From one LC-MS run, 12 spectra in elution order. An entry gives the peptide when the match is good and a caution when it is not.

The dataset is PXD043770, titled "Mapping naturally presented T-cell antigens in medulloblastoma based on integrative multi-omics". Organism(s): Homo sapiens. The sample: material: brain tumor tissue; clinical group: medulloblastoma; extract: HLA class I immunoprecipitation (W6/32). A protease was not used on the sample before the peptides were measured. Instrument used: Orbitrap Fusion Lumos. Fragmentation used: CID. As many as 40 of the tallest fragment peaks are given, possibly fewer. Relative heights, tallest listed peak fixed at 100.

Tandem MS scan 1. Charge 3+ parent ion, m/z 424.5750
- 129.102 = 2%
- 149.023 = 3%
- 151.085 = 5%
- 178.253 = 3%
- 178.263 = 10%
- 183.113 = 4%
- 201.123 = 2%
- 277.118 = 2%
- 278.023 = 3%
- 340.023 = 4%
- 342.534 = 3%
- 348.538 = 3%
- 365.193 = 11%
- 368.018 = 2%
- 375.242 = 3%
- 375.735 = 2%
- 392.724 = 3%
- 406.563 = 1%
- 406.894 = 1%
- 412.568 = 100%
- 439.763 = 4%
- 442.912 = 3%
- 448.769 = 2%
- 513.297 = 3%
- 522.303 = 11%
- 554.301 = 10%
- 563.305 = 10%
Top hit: EVFEQKHVKK - 90%
Chemical formula: C58H94N16O16
Bond coverage: 3 of 9
From protein: Mitochondrial tRNA-specific 2-thiouridylase 1 (TRMU, O75648)
Position in protein: 137-146
Taxon: Homo sapiens
Explained peaks:
522.30,y8^2
563.31,b9^2
554.30,b9-H2O^2
439.76,y7-H2O^2
348.54,y8^3
513.30,y8-H2O^2
375.74,y6-NH3^2
448.77,y7^2
129.10,y1-H2O
201.12,a2

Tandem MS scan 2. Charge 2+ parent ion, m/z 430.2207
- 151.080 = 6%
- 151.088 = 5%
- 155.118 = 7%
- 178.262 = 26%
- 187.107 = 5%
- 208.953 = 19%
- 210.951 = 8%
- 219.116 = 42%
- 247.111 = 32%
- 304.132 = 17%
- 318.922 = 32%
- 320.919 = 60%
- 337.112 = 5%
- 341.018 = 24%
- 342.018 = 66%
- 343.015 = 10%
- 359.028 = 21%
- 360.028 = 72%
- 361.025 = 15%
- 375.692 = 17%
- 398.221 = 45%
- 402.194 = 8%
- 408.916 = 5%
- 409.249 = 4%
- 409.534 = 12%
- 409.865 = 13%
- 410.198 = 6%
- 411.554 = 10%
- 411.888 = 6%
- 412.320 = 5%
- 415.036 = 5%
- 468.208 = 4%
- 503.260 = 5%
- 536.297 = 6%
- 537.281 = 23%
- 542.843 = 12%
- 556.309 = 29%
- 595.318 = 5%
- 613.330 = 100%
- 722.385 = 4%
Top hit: M(ox)VGPPGTGK - 75%; else other - 25%
Explained peaks:
613.33,y7
398.22,p-CH4SO^2
219.12,a2
247.11,b2
556.31,y6
304.13,b3
187.11,y2-NH3
595.32,y7-H2O

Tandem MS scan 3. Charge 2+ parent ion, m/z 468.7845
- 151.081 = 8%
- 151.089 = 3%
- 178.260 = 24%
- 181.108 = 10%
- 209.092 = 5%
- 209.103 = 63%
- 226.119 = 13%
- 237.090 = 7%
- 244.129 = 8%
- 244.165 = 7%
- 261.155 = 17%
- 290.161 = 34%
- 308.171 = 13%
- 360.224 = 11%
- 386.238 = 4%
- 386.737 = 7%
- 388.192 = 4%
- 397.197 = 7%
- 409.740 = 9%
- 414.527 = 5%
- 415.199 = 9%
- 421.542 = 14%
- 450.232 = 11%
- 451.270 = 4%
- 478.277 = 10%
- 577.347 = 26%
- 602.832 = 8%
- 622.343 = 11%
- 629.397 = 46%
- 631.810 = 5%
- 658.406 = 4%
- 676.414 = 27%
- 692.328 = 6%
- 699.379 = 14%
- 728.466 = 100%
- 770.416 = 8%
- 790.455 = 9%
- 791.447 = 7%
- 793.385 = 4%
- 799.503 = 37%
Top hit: HAVGIVVNK - 99%
Chemical formula: C42H73N13O11
Bond coverage: 7 of 8
From protein: Large ribosomal subunit protein eL21 (RPL21, P46778)
Position in protein: 70-78
Taxon: Homo sapiens
Explained peaks:
728.47,y7
209.10,b2
629.40,y6
799.50,y8
290.16,b3-H2O
676.41,b7
577.35,b6
261.16,y2
308.17,b3
360.22,y3
181.11,a2
478.28,b5
790.46,b8
244.13,y2-NH3
658.41,b7-H2O

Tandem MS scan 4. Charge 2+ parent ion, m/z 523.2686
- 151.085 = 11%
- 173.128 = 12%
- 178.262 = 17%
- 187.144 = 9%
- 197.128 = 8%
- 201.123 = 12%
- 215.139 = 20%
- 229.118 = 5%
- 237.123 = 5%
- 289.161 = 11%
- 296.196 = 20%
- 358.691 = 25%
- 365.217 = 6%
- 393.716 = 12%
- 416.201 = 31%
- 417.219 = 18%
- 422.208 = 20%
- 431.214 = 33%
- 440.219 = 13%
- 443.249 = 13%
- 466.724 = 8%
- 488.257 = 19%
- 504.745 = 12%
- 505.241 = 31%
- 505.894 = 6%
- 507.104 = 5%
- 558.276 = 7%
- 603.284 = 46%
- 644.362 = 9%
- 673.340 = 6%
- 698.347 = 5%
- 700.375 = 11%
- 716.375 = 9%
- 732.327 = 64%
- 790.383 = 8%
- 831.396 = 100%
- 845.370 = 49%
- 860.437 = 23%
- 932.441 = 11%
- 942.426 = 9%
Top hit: ITVEDAQNR - 99%
Chemical formula: C42H72N14O17
Bond coverage: 7 of 8
From protein: KH domain-containing RNA-binding protein QKI (QKI, Q96PU8)
Position in protein: 155-163
Taxon: Homo sapiens
Explained peaks:
831.40,y7
732.33,y6
603.28,y5
416.20,y7^2
215.14,b2
296.20,b3-H2O
488.26,y4
417.22,y3
443.25,b4
201.12,int(TV)
173.13,int(TV-CO)
289.16,y2
932.44,y8
187.14,a2
466.72,y8^2
197.13,b2-H2O
558.28,b5
229.12,int(VE)

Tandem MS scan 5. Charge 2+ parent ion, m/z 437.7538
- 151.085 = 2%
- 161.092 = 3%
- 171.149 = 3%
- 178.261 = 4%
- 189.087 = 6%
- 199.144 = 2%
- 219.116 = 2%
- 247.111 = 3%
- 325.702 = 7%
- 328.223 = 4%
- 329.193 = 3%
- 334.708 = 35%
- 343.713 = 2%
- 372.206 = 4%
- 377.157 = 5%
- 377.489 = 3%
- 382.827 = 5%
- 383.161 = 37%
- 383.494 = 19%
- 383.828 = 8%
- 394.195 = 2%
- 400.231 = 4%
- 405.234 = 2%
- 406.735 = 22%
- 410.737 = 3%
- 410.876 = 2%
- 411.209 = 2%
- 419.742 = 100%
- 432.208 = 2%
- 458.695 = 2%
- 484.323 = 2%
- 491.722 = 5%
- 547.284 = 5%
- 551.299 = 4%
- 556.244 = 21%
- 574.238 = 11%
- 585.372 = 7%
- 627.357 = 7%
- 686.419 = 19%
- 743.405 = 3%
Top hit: TSTTRPVL - 99%
Chemical formula: C37H67N11O13
Bond coverage: 5 of 7
From protein: BBSome complex member BBS1 (BBS1, Q8NFJ9)
Position in protein: 508-515
Taxon: Homo sapiens
Explained peaks:
334.71,y6-H2O^2
686.42,y6
585.37,y5
189.09,b2
547.28,b5
372.21,b7^2
328.22,y3
743.41,b7
161.09,a2
343.71,y6^2
484.32,y4

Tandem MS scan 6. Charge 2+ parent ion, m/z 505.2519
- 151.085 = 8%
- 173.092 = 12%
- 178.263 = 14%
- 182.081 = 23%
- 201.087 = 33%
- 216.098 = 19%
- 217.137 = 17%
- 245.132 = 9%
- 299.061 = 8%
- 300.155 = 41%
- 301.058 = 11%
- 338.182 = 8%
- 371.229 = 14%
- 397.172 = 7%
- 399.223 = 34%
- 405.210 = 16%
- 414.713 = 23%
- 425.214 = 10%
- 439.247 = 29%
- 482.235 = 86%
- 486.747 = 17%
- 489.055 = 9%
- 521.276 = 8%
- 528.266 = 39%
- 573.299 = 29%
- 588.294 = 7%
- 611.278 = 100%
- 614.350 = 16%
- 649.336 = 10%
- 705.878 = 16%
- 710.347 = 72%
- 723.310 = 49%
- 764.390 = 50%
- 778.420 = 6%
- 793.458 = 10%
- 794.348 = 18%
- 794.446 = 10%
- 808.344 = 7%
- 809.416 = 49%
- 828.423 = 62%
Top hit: AEVVEGSRY - 99%
Chemical formula: C43H68N12O16
Bond coverage: 7 of 8
From protein: E3 ubiquitin-protein ligase Praja-2 (PJA2, O43164)
Position in protein: 185-193
Taxon: Homo sapiens
Explained peaks:
611.28,y5
482.24,y4
710.35,y6
828.42,b8
809.42,y7
300.16,b3
528.27,b5
399.22,b4
201.09,b2
182.08,y1
414.71,b8^2
405.21,y7^2
371.23,a4
173.09,a2
425.21,y3
338.18,y2

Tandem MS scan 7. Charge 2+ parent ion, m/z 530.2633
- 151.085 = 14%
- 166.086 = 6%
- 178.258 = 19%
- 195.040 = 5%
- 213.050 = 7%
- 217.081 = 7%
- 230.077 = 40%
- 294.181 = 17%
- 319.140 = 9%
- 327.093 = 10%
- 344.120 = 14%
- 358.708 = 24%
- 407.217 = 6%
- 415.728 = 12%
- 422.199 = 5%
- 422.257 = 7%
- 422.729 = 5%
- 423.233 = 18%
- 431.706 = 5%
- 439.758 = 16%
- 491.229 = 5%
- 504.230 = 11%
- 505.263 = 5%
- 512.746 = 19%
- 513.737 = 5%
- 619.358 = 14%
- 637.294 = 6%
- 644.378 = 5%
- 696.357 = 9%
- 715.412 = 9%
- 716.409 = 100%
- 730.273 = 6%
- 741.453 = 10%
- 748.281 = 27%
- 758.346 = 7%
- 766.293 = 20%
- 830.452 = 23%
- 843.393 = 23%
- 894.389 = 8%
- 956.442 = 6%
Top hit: NDNPPVFTR - 99%
Chemical formula: C46H70N14O15
Bond coverage: 4 of 8
From protein: Protocadherin-16 (DCHS1, Q96JQ0)
Position in protein: 2596-2604
Taxon: Homo sapiens
Explained peaks:
716.41,y6
230.08,b2
358.71,y6^2
830.45,y7
423.23,y3
619.36,y5
344.12,b3
415.73,y7^2
327.09,b3-NH3
213.05,b2-NH3
637.29,b6
407.22,y7-NH3^2
Looks chimeric with: SEM(ox)DTSVKF, 2+, precursor 530.23. Ions: y1 166.09, b2 217.08, y2 294.18, y6 696.36, b7 766.29, y7 843.39, b8 894.39

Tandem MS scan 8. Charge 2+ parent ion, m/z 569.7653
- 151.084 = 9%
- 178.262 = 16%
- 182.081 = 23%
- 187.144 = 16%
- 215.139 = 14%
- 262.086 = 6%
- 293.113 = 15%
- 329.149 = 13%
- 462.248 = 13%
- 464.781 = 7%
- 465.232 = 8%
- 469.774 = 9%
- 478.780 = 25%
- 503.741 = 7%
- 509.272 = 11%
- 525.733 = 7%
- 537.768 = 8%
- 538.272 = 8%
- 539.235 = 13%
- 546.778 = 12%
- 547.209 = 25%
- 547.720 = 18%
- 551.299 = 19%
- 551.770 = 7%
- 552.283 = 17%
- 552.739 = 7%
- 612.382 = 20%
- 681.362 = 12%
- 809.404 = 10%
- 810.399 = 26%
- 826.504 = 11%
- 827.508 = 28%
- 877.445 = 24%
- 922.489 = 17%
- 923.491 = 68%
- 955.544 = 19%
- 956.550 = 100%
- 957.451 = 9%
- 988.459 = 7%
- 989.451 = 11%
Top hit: NM(ox)SKIGYFY - 90%
Chemical formula: C53H75N11O15S
Bond coverage: 3 of 8
From protein: Proteasome assembly chaperone 2 (PSMG2, Q969U7)
Position in protein: 40-48
Taxon: Homo sapiens
Explained peaks:
877.45,y7
182.08,y1
329.15,y2
957.45,b8
538.27,p-CH4SO^2 isotope
537.77,p-CH4SO^2
503.74,y8-H2O^2
262.09,b2
Looks chimeric with: TLLEKQLEY, 2+, precursor 568.81. Ions: b2 215.14, y6 809.40, b7 826.50, y7 922.49, b8 955.54

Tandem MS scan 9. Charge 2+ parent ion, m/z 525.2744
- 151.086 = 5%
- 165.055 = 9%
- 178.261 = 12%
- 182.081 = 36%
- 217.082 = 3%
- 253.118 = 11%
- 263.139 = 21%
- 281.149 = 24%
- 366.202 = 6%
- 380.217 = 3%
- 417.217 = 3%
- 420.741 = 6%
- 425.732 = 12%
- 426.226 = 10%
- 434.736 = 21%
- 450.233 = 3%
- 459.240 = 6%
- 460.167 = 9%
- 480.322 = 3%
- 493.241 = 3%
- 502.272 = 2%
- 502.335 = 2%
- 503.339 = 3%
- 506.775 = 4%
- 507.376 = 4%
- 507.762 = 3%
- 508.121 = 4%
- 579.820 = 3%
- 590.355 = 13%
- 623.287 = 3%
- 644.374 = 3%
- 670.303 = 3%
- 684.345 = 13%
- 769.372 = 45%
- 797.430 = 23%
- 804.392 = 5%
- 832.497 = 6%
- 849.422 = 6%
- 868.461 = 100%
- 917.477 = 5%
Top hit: SLFHAQLAY - 99%
Chemical formula: C50H72N12O13
Bond coverage: 4 of 8
From protein: Serine/threonine-protein phosphatase 2A 56 kDa regulatory subunit epsilon isoform (PPP2R5E, Q16537)
Position in protein: 278-286
Taxon: Homo sapiens
Explained peaks:
868.46,b8
182.08,y1
797.43,b7
434.74,b8^2
684.35,b6
425.73,b8-H2O^2
253.12,y2
426.23,b8-NH3^2
366.20,y3
849.42,y7

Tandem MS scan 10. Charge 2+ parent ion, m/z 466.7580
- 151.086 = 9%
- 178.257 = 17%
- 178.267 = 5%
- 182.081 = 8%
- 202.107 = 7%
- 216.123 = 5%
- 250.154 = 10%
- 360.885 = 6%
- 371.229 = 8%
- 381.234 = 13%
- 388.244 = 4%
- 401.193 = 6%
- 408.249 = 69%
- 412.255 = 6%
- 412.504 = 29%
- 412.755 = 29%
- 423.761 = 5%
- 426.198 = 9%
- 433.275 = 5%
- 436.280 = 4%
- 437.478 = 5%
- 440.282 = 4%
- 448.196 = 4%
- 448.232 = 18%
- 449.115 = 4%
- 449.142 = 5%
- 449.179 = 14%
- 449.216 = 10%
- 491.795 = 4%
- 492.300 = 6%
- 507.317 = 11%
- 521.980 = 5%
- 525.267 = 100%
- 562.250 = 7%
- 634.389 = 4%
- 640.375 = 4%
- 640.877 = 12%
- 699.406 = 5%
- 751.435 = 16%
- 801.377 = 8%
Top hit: AEPGAVLLY - 90%
Chemical formula: C44H69N9O13
Bond coverage: 3 of 8
From protein: Conserved oligomeric Golgi complex subunit 6 (COG6, Q9Y2V7)
Position in protein: 367-375
Taxon: Homo sapiens
Explained peaks:
525.27,b6
408.25,y3
751.44,b8
507.32,y4
426.20,b5
182.08,y1

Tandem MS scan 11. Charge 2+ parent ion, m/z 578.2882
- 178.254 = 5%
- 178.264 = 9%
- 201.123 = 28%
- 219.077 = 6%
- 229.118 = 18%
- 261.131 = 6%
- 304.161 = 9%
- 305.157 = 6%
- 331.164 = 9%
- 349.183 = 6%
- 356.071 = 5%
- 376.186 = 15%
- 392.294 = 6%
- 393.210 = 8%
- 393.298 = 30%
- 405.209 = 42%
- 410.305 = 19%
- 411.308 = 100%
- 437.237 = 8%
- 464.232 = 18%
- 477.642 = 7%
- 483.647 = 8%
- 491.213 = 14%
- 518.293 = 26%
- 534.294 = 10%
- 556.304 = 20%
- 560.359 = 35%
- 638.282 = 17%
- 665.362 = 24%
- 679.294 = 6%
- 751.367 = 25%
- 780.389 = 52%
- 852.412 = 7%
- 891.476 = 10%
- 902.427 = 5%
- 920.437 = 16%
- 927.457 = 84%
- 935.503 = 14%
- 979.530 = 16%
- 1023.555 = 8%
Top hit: DLFDFITER - 99%
Chemical formula: C53H78N12O17
Bond coverage: 6 of 8
Explained peaks:
927.46,y7
780.39,y6
405.21,y3
201.12,a2
518.29,y4
751.37,b6
665.36,y5
229.12,b2
464.23,y7^2
638.28,b5
376.19,b3
491.21,b4
304.16,y2
852.41,b7

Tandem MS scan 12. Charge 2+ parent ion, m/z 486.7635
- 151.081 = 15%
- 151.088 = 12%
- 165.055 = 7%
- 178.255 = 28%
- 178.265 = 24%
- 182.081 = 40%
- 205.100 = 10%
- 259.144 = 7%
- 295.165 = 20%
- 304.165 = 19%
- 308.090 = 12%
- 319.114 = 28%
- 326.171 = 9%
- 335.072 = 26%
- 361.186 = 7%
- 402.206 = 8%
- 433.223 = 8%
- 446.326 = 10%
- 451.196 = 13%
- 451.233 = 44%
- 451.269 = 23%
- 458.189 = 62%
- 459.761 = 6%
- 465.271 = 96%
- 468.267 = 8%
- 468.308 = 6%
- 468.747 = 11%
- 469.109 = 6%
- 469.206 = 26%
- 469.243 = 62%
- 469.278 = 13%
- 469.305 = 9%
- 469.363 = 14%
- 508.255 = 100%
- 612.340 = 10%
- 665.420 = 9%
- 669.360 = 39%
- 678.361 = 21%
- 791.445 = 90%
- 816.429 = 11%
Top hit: GVFGFGLLY - 99%
Chemical formula: C50H69N9O11
Bond coverage: 6 of 8
From protein: Palmitoyltransferase ZDHHC5 (ZDHHC5, Q9C0B5)
Position in protein: 162-170
Taxon: Homo sapiens
Explained peaks:
508.26,b5
465.27,y4
791.45,b8
451.23,int(VFGF)
182.08,y1
669.36,y6
678.36,b7
295.17,y2
304.17,b3
816.43,y7
612.34,y5
361.19,b4